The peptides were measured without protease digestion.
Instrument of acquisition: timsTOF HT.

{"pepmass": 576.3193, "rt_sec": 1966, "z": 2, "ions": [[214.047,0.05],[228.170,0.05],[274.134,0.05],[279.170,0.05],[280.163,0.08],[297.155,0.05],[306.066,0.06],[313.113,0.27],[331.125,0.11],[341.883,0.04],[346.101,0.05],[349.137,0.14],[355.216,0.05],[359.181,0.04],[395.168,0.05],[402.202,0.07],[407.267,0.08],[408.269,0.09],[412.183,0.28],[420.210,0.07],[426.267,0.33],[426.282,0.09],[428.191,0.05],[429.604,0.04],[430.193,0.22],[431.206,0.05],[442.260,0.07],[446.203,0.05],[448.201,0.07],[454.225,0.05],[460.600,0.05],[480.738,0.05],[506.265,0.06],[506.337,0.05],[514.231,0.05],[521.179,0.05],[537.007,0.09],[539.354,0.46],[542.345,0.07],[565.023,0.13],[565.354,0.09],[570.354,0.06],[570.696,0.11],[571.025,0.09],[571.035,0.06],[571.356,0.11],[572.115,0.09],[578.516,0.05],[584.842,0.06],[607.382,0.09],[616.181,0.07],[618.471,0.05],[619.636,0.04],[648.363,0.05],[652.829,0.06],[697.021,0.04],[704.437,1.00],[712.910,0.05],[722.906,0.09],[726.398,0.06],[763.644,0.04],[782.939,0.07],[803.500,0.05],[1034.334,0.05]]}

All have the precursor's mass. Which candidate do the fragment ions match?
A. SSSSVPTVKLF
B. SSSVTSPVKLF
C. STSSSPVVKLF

It is A, SSSSVPTVKLF. Matched b and y ions stand at 8 for A, 3 for B and 3 for C.

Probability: 99%
Identified fragments: 279.17 -> y_2 | 407.27 -> y_3 | 506.34 -> y_4 | 607.38 -> y_5 | 704.44 -> y_6 | 803.50 -> y_7 | 349.14 -> b_4 | 448.20 -> b_5 | 331.13 -> b_4-H2O | 430.19 -> b_5-H2O | 420.21 -> a_5 | 539.35 -> int(PTVKL)